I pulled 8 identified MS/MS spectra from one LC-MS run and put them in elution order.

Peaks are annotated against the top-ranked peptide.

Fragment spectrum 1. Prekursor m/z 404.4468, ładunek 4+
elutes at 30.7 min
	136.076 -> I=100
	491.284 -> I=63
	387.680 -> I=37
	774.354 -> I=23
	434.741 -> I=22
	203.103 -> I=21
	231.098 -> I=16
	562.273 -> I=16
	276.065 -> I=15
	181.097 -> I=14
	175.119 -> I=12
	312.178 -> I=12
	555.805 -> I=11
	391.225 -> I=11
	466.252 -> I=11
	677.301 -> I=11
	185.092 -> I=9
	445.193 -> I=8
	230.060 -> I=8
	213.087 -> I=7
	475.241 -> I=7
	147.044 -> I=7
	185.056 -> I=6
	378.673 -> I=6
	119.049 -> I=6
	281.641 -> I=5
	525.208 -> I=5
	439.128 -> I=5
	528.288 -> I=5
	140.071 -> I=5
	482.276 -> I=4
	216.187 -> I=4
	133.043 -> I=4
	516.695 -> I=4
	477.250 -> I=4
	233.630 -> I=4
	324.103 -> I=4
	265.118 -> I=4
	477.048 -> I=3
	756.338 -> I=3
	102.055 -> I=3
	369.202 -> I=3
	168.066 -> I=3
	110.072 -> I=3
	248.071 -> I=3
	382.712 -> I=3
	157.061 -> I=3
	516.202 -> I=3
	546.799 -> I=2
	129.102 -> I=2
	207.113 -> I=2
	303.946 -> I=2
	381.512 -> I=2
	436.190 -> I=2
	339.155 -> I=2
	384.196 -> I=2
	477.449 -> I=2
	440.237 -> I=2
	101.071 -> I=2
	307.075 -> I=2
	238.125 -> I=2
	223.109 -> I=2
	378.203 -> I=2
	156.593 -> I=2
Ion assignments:
175.119 y1
312.178 y2
156.593 y2++
369.202 y3
466.252 y4
233.630 y4++
265.118 a2
101.071 imm(Q)
102.055 imm(E)
110.072 imm(H)
136.076 imm(Y)
Top candidate: YENLRDEQTPGHR
Confidence: 0.90
Calculated mass: 1613.7546 Da; Precursor mass error: +2.1 ppm; Measured neutral mass: 1613.758 Da
Probable co-eluting peptide: YC[Carbamidomethyl]DPDSYHR (3+), giving b2 324.103, b3 439.128, y3 475.241, y4 562.273, y5 677.301, y6 774.354

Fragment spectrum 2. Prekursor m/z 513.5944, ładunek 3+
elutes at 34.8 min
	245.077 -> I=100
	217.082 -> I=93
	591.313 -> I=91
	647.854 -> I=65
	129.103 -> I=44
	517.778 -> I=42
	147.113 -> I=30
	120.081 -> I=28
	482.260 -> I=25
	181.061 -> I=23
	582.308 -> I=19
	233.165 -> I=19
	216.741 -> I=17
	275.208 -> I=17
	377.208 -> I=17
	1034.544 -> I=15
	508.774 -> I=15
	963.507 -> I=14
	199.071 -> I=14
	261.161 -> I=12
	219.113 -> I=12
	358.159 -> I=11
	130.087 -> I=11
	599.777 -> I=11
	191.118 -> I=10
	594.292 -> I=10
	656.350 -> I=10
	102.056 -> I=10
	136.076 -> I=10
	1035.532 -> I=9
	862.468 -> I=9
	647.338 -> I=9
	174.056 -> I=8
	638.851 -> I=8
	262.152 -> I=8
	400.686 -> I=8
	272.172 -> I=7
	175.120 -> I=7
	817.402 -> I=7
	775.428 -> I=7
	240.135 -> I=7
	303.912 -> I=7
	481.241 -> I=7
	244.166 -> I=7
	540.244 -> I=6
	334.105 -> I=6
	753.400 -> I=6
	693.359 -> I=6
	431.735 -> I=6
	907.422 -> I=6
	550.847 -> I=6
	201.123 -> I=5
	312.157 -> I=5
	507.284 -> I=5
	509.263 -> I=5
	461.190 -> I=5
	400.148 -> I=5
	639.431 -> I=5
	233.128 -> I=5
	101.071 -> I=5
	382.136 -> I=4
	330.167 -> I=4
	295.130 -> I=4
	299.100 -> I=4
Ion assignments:
147.113 y1
275.208 y2
647.338 y5
775.428 y6
862.468 y7
431.735 y7++
963.507 y8
482.260 y8++
1034.544 y9
517.778 y9++
591.313 y10++
647.854 y11++
245.077 b2
358.159 b3
129.103 y1-H2O
130.087 y1-NH3
508.774 y9-H2O++
509.263 y9-NH3++
582.308 y10-H2O++
638.851 y11-H2O++
217.082 a2
330.167 a3
191.118 internal FA-CO
219.113 internal FA
233.165 internal IF-CO
261.161 internal IF
102.056 imm(E)
120.081 imm(F)
Top candidate: DEIFATSKENEKK
Confidence: 0.99
Calculated mass: 1537.7624 Da; Precursor mass error: -0.7 ppm; Measured neutral mass: 1537.761 Da

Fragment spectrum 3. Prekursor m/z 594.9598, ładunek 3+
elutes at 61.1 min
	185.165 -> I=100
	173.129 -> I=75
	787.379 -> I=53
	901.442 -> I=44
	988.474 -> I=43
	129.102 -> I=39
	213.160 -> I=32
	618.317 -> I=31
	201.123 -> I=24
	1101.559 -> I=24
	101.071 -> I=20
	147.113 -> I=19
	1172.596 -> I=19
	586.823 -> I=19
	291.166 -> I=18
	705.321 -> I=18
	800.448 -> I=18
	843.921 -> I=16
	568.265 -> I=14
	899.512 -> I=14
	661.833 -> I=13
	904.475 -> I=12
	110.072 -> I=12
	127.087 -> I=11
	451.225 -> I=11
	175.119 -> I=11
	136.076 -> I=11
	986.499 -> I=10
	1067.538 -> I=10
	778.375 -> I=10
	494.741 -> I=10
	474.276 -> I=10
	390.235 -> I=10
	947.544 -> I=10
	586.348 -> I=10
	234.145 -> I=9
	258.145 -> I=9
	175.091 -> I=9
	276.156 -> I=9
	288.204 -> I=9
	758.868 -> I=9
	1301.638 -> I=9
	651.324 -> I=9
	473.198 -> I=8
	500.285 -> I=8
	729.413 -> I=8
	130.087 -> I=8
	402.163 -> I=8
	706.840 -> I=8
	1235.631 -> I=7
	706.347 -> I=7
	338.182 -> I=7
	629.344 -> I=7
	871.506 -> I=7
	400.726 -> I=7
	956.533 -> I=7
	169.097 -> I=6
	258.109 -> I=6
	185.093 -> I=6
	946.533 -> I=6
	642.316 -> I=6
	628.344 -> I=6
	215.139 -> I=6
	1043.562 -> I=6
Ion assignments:
175.119 y1
904.475 y7
1067.538 y8
1235.631 y10
618.317 y10++
661.833 y11++
201.123 b2
173.129 a2
136.076 imm(Y)
Top candidate: TVEMSPAYTEEELKR
Confidence: 0.90
Calculated mass: 1781.8506 Da; Precursor mass error: +3.9 ppm; Measured neutral mass: 1781.858 Da

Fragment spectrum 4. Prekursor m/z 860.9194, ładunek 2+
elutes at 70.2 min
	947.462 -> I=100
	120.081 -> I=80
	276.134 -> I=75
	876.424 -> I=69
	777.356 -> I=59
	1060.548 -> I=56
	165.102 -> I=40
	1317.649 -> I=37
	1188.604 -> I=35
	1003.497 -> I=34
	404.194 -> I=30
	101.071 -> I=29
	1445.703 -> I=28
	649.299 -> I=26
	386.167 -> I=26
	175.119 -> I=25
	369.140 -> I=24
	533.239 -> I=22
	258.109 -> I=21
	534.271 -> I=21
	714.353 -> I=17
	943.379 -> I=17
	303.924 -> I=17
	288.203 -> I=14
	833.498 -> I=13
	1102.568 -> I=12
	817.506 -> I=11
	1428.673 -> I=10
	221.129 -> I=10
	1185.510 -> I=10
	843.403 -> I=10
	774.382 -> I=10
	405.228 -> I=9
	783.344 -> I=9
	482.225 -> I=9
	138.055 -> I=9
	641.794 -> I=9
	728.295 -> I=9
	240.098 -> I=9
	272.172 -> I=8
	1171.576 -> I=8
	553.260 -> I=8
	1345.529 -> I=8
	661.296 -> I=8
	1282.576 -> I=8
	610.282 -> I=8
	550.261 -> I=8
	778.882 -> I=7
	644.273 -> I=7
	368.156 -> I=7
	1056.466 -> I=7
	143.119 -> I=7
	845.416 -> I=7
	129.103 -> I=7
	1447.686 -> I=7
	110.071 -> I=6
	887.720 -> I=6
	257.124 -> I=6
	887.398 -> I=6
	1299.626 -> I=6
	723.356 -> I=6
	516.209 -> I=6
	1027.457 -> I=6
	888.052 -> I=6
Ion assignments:
175.119 y1
405.228 y3
534.271 y4
649.299 y5
777.356 y6
876.424 y7
947.462 y8
1060.548 y9
1188.604 y10
1317.649 y11
1445.703 y12
723.356 y12++
276.134 b2
404.194 b3
533.239 b4
661.296 b5
774.382 b6
845.416 b7
1171.576 y10-NH3
1299.626 y11-H2O
1428.673 y12-NH3
714.353 y12-H2O++
516.209 b4-NH3
644.273 b5-NH3
240.098 internal QE-H2O
257.124 internal QQ
258.109 internal QE
368.156 internal QQE-H2O
386.167 internal QQE
101.071 imm(Q)
120.081 imm(F)
Top candidate: FQQEQLAVQDEMVR
Confidence: 0.99
Calculated mass: 1719.8250 Da; Precursor mass error: -0.4 ppm; Measured neutral mass: 1719.824 Da

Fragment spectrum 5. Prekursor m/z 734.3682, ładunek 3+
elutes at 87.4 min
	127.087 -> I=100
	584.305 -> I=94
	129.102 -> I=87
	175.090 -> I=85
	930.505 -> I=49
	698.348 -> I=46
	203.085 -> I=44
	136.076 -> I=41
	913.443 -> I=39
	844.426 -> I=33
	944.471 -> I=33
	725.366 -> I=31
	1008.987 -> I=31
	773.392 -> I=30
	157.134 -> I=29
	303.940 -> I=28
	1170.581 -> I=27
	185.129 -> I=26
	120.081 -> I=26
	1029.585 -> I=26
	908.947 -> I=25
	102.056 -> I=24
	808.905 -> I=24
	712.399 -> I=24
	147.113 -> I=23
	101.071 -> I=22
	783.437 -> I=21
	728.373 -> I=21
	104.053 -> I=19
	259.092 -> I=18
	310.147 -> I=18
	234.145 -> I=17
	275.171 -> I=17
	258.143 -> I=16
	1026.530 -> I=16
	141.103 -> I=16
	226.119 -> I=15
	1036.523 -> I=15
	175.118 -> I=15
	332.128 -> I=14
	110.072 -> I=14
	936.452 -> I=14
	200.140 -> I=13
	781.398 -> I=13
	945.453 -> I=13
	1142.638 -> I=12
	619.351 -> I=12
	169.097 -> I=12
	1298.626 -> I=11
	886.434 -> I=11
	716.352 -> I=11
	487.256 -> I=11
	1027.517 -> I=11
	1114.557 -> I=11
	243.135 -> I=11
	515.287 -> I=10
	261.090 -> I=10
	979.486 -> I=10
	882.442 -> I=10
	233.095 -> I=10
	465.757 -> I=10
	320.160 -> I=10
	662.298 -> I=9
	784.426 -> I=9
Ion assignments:
175.118 y1
773.392 y13++
808.905 y14++
844.426 y15++
908.947 y16++
944.471 y17++
1008.987 y18++
185.129 b2
157.134 a2
728.373 precursor-H2O+++
101.071 imm(Q)
102.056 imm(E)
104.053 imm(M)
Top candidate: ALEAEAAGLREQMEEEVVAR
Confidence: 0.90
Calculated mass: 2200.0794 Da; Precursor mass error: +1.5 ppm; Measured neutral mass: 2200.083 Da

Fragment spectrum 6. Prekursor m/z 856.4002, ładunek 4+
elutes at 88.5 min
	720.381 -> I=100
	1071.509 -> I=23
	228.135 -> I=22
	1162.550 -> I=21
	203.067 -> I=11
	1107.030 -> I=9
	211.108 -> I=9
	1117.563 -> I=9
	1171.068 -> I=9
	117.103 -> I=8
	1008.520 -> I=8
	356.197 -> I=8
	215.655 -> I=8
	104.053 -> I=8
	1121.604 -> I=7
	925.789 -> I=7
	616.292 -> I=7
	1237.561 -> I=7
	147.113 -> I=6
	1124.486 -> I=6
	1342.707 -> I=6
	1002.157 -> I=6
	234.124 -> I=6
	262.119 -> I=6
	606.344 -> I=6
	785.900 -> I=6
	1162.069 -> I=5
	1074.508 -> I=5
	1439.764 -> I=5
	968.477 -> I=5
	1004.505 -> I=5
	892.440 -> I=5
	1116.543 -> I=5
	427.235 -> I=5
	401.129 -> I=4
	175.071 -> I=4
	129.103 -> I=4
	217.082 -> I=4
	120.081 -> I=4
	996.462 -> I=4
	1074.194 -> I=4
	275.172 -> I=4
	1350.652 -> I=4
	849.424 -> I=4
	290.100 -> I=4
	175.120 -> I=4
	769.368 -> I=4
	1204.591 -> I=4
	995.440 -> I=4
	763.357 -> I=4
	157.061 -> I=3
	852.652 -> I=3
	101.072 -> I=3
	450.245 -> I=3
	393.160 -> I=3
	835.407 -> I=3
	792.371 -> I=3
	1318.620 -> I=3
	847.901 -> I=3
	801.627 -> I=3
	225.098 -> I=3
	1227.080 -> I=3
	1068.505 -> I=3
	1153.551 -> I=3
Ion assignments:
147.113 y1
1008.520 y9
1121.604 y10
925.789 y25+++
968.477 y26+++
1002.157 y27+++
1074.194 y29+++
203.067 b2
290.100 b3
129.103 y1-H2O
401.129 b4-H2O
175.071 a2
101.072 imm(Q)
120.081 imm(F)
Top candidate: SDSETQTENSDREFSSPFSAVISTSEKDTIK
Confidence: 0.90
Calculated mass: 3421.5645 Da; Precursor mass error: +2.1 ppm; Measured neutral mass: 3421.572 Da

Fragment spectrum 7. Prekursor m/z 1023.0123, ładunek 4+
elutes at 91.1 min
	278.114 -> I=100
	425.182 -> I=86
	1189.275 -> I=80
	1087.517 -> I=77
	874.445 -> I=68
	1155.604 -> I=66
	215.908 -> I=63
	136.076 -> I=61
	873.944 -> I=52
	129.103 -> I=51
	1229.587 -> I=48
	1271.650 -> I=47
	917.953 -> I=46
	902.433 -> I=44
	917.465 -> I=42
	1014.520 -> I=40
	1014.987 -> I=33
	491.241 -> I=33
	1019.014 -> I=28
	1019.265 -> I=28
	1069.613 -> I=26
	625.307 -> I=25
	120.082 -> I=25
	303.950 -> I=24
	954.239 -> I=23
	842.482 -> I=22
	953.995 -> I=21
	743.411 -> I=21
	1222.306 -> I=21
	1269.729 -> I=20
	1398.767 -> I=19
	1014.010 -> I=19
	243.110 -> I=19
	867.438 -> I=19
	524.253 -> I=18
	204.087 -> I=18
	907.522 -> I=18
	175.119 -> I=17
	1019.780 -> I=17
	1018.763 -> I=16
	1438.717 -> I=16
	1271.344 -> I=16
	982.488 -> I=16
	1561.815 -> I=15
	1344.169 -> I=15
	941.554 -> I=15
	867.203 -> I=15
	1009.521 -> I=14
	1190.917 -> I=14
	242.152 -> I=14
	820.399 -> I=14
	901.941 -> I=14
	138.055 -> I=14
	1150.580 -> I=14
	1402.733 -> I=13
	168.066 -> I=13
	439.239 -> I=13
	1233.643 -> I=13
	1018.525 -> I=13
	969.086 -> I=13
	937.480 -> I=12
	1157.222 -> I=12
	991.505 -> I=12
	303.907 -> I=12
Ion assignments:
175.119 y1
491.241 y4
1087.517 y10
1229.587 y22++
1344.169 y24++
1155.604 y31+++
1189.275 y32+++
1222.306 y33+++
278.114 b2
425.182 b3
524.253 b4
625.307 b5
1402.733 b12
1150.580 b20++
1014.987 y18-H2O++
1018.525 precursor-H2O++++
1018.763 precursor-NH3++++
120.082 imm(F)
136.076 imm(Y)
1019.014 precursor-NH3++++ 13C
1019.265 precursor-NH3++++ 13C2
Top candidate: YNFVTPLTHMVVTKPEGQEQFQVAEKPVEVGDGMQR
Confidence: 0.90
Calculated mass: 4088.0136 Da; Precursor mass error: +1.6 ppm; Measured neutral mass: 4088.020 Da

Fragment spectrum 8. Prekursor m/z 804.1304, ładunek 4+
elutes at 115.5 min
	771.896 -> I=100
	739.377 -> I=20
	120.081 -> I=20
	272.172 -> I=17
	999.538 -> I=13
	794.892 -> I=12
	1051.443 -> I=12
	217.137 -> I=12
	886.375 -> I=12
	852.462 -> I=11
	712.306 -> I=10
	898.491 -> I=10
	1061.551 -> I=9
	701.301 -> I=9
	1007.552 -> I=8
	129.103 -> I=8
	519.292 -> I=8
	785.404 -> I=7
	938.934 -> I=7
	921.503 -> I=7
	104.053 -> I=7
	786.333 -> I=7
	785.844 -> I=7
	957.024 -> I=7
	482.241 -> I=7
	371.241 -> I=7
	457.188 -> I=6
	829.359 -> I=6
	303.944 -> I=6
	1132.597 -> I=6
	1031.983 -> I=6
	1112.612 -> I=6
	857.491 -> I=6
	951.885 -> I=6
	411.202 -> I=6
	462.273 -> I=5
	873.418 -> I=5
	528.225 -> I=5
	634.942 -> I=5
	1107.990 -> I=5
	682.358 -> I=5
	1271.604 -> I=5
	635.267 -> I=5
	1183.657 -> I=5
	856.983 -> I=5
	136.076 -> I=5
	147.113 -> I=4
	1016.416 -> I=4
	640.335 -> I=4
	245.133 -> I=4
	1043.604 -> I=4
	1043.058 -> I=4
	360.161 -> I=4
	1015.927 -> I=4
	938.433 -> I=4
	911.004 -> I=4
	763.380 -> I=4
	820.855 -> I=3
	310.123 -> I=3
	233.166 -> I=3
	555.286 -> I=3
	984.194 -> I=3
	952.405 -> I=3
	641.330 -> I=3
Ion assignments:
147.113 y1
462.273 y4
519.292 y5
682.358 y6
739.377 y7
852.462 y8
999.538 y9
1112.612 y10
1183.657 y11
873.418 y24+++
712.306 b13++
785.844 b14++
829.359 b15++
886.375 b16++
951.885 b17++
634.942 b17+++
1015.927 b18++
1051.443 b19++
701.301 b19+++
1107.990 b20++
129.103 y1-H2O
635.267 b6-H2O
820.855 b15-NH3++
104.053 imm(M)
120.081 imm(F)
136.076 imm(Y)
Top candidate: KYC[Carbamidomethyl]GSGFHGSDNLFSNMQALFIGYGPAFK
Confidence: 0.99
Calculated mass: 3212.4848 Da; Precursor mass error: +2.4 ppm; Measured neutral mass: 3212.492 Da

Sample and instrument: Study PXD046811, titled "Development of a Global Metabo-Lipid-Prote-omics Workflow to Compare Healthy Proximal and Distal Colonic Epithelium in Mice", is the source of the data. Sample: Mus musculus. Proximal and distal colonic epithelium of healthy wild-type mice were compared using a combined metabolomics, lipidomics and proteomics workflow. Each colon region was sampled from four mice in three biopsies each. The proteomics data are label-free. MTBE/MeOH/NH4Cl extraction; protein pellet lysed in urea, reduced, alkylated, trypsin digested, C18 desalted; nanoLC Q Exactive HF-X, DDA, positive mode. Sample details: genotype: wild type; health: healthy. Peptides were generated by digestion with trypsin. Acquisition details: instrument Q Exactive HF-X, fragmentation HCD.